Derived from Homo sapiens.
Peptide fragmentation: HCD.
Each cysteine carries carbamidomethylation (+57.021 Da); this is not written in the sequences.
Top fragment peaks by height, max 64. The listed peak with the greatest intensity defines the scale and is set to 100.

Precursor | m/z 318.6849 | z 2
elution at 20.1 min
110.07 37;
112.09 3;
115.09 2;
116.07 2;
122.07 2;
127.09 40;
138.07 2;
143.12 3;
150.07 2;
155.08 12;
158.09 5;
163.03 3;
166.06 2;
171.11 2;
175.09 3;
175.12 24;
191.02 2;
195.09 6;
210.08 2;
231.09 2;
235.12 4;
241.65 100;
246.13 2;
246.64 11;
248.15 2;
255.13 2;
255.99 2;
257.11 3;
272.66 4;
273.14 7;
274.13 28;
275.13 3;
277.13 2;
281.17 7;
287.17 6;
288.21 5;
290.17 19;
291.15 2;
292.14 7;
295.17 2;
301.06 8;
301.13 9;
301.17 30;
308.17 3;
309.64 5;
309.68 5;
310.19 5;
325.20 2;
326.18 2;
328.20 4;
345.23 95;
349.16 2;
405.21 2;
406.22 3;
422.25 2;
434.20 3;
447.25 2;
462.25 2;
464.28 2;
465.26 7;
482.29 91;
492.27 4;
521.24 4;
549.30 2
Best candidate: GPHGLR [95%]
Theoretical neutral mass: 635.3503 Da
Precursor error: +7.7 ppm
Residues the ladder does not order: none
Identified fragments:
110.07 37 = imm(H);
112.09 3 = imm(R-NH3);
115.09 2 = unknown;
116.07 2 = unknown;
122.07 2 = unknown;
127.09 40 = a2;
138.07 2 = unknown;
143.12 3 = int. GL-CO;
150.07 2 = unknown;
155.08 12 = b2;
158.09 5 = y1-NH3;
163.03 3 = unknown;
166.06 2 = unknown;
171.11 2 = int. GL;
175.09 3 = b4++;
175.12 24 = y1;
191.02 2 = unknown;
195.09 6 = int. HG;
210.08 2 = unknown;
231.09 2 = unknown;
235.12 4 = int. PH;
241.65 100 = y4++;
246.13 2 = unknown;
246.64 11 = unknown;
248.15 2 = unknown;
255.13 2 = unknown;
255.99 2 = unknown;
257.11 3 = unknown;
272.66 4 = unknown;
273.14 7 = unknown;
274.13 28 = b3-H2O;
275.13 3 = unknown;
277.13 2 = unknown;
281.17 7 = unknown;
287.17 6 = unknown;
288.21 5 = y2;
290.17 19 = y5++;
291.15 2 = unknown;
292.14 7 = b3;
295.17 2 = unknown;
301.06 8 = unknown;
301.13 9 = unknown;
301.17 30 = unknown;
308.17 3 = int. HGL;
309.64 5 = unknown;
309.68 5 = precursor-H2O++;
310.19 5 = unknown;
325.20 2 = unknown;
326.18 2 = unknown;
328.20 4 = y3-NH3;
345.23 95 = y3;
349.16 2 = b4;
405.21 2 = unknown;
406.22 3 = unknown;
422.25 2 = unknown;
434.20 3 = unknown;
447.25 2 = unknown;
462.25 2 = b5;
464.28 2 = y4-H2O;
465.26 7 = y4-NH3;
482.29 91 = y4;
492.27 4 = unknown;
521.24 4 = unknown;
549.30 2 = unknown